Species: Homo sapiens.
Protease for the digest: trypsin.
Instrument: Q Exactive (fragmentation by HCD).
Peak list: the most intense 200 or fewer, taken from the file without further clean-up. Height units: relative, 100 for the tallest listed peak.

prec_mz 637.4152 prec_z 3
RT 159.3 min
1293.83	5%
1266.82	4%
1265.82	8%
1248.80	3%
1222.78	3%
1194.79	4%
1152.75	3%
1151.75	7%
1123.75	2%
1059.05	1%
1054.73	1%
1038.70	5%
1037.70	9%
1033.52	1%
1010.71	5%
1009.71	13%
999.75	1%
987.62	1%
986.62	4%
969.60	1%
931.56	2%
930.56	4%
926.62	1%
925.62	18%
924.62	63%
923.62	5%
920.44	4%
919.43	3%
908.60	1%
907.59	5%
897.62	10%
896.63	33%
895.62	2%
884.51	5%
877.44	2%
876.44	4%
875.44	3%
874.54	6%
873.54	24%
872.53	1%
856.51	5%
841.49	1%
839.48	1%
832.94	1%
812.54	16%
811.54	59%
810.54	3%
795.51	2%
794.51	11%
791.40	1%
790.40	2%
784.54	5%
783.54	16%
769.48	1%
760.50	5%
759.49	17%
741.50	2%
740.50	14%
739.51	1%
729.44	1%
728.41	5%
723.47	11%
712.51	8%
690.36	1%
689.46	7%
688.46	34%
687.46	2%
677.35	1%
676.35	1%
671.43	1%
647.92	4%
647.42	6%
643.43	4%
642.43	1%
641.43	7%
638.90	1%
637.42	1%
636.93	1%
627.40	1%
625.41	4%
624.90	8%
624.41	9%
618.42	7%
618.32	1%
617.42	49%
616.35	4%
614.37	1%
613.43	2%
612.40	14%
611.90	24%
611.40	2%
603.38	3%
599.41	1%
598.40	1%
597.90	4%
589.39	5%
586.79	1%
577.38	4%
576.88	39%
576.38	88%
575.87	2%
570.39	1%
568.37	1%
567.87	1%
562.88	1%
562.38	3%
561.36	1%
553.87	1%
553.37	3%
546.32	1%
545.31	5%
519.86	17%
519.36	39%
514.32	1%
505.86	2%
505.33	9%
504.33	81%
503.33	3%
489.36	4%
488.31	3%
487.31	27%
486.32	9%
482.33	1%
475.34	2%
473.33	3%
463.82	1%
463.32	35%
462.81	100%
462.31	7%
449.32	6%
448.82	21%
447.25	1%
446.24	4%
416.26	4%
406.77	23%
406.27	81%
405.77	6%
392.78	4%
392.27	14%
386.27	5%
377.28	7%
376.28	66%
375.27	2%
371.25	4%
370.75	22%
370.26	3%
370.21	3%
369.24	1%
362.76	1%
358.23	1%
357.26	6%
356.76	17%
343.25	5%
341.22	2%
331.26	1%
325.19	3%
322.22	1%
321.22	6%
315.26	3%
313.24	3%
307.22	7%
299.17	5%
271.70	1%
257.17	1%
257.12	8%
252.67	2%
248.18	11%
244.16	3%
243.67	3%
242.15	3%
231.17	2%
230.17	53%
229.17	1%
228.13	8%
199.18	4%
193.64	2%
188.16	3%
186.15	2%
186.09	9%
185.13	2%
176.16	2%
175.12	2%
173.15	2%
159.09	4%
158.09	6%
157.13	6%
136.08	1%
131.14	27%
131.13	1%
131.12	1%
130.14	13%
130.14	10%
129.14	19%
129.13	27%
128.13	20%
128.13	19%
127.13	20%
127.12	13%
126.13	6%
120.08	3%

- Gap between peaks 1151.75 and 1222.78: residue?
  Subtraction gives 71.03, which matches the residue mass of alanine (A) (71.04).

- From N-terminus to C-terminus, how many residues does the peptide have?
  Its length is 14 residues.

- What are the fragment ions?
  y(1): 376.28
y(2): 504.33
y(2)++: 252.67
y(3): 617.42
y(4): 688.46
y(5): 759.49
y(6): 873.54
y(7): 986.62
b(1): 386.27
b(1)++: 193.64
b(3): 570.39
b(4): 641.43
b(4)++: 321.22
b(5): 740.50
b(5)++: 370.75
b(6): 811.54
b(6)++: 406.27
b(7): 924.62
b(7)++: 462.81
b(8): 1037.70
b(8)++: 519.36
b(9): 1151.75
b(9)++: 576.38
b(10): 1222.78
b(10)++: 611.90
b(11): 1293.83
b(11)++: 647.42
y(2)-H2O: 486.32
y(2)-NH3: 487.31
y(2)-NH3++: 244.16
y(3)-H2O: 599.41
y(4)-NH3: 671.43
y(6)-NH3: 856.51
b(2)-NH3: 482.33
b(3)-NH3: 553.37
b(4)-NH3: 624.41
b(5)-NH3: 723.47
b(6)-NH3: 794.51
b(7)-NH3: 907.59
b(9)-NH3++: 567.87
b(10)-NH3++: 603.38
a(4): 613.43
a(5): 712.51
a(6): 783.54
a(7): 896.63
a(8): 1009.71
a(9): 1123.75
a(10): 1194.79
a(11): 1265.82
int LA-CO: 157.13
int NA-CO: 158.09
int LA: 185.13
int NA: 186.09
int IN: 228.13
int IQ: 242.15
int NAA: 257.12
int INA: 299.17
int LIN: 341.22
int INAA: 370.21
cleaved tag: 230.17
reporter: 126.13
reporter: 127.12
reporter: 127.13
reporter: 128.13
reporter: 128.13
reporter: 129.13
reporter: 129.14
reporter: 130.14
reporter: 130.14
reporter: 131.13
reporter: 131.14
cleaved tag iso1: 231.17
b(5)++ iso1: 371.25
y(1) iso1: 377.28
b(6)++ iso1: 406.77
b(7)++ iso1: 463.32
b(7)++ iso2: 463.82
y(2)-NH3 iso1: 488.31
b(8)++ iso1: 519.86
b(9)-NH3++ iso1: 568.37
b(9)++ iso1: 576.88
b(9)++ iso2: 577.38
b(10)++ iso1: 612.40
y(3) iso1: 618.42
b(4)-NH3 iso1: 625.41
b(4) iso1: 642.43
b(11)++ iso1: 647.92
y(4) iso1: 689.46
b(5) iso1: 741.50
y(5) iso1: 760.50
a(6) iso1: 784.54
b(6)-NH3 iso1: 795.51
b(6) iso1: 812.54
y(6) iso1: 874.54
a(7) iso1: 897.62
b(7) iso1: 925.62
b(7) iso2: 926.62
y(7) iso1: 987.62
a(8) iso1: 1010.71
b(8) iso1: 1038.70
b(9) iso1: 1152.75
a(11) iso1: 1266.82

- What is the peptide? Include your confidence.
  (tmt)-RLAAVALINAAIQK(tmt) - 0.99

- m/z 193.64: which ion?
  m/z 193.64 is b(1)++: the first residue (R), charge 2+.

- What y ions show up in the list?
  y1, y2, y3, y4, y5, y6 and y7.